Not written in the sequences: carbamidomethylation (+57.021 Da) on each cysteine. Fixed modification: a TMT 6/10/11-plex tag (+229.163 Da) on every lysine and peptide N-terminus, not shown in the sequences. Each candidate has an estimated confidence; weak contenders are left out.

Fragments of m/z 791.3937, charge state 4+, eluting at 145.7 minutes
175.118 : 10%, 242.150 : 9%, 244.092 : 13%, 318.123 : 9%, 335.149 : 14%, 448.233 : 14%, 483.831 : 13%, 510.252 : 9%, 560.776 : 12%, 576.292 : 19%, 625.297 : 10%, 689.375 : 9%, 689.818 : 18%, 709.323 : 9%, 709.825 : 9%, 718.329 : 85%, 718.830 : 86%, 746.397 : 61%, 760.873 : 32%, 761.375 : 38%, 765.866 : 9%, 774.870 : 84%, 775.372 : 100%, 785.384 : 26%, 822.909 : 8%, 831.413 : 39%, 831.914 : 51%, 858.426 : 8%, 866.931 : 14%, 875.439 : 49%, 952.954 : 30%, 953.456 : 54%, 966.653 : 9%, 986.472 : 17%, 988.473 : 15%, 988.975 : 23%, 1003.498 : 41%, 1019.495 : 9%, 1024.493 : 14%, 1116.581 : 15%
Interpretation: FCFTPHTEEGLLAGDAALQEGLQLCR
Conf.: very high, 99%
Modified residues: only the fixed ones | Chemical formula: C135[13C]4H217N36[15N]O43S2 | Calculated mass: 3161.5477 Da | Explained intensity: 89% | Bonds covered: 20 of 25 | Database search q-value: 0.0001 | Source protein: Fatty acid synthase (FASN, A0ABI7YDG3) | Position in protein: 1272-1297 | Precursor neutral mass: 3161.546 Da
Assigned peaks:
- 175.118: y1
- 242.150: int. LQ
- 244.092: int. AGD
- 318.123: y2-NH3
- 335.149: y2
- 448.233: y3
- 510.252: b6 2+
- 560.776: b7 2+
- 576.292: y4
- 625.297: b8 2+
- 689.375: y5
- 689.818: b9 2+
- 709.323: b10-H2O 2+
- 709.825: b10-H2O 2+ M+1
- 718.329: b10 2+
- 718.830: b10 2+ M+1
- 746.397: y6
- 765.866: b11-H2O 2+
- 774.870: b11 2+
- 775.372: b11 2+ M+1
- 785.384: b4
- 831.413: b12 2+
- 831.914: b12 2+ M+1
- 866.931: b13 2+
- 875.439: y7
- 952.954: b15 2+
- 953.456: b15 2+ M+1
- 986.472: y8-NH3
- 988.473: b16 2+
- 988.975: b16 2+ M+1
- 1003.498: y8
- 1019.495: b6
- 1116.581: y9

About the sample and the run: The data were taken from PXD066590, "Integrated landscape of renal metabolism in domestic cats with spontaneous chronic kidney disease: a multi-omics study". The biological material was derived from Felis catus. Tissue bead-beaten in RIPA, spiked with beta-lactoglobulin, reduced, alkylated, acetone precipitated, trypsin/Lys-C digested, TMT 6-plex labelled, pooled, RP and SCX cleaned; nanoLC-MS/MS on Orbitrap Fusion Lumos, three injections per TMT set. Experimental condition: material: kidney medulla. Cleaved with trypsin. Mass spectrometer: Orbitrap Fusion Lumos.